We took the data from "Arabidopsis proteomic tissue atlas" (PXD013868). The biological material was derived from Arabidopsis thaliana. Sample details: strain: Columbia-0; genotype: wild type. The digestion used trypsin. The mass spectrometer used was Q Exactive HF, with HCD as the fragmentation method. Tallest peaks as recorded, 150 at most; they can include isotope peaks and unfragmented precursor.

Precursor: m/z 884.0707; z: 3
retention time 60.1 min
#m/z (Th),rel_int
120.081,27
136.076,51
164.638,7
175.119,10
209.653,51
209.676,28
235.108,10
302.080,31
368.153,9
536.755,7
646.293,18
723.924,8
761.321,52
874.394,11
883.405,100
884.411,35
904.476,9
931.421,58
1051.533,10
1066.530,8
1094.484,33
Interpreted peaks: y1 +R at 175.12, y6 at 646.29, y7 +D at 761.32, y8 +L at 874.39, y9 +G at 931.42, y10 +Y at 1094.48, b10 at 1066.53, immonium Y at 136.08
Leading candidate: ASLTDHQLEASASGTSYGLDGGENNR (high, 90%)
Modifications: none | Molecular formula: C107H168N34O45 | Calculated mass: 2649.1903 Da | Bonds covered: 7 of 25 | Neutral mass: 2649.190 Da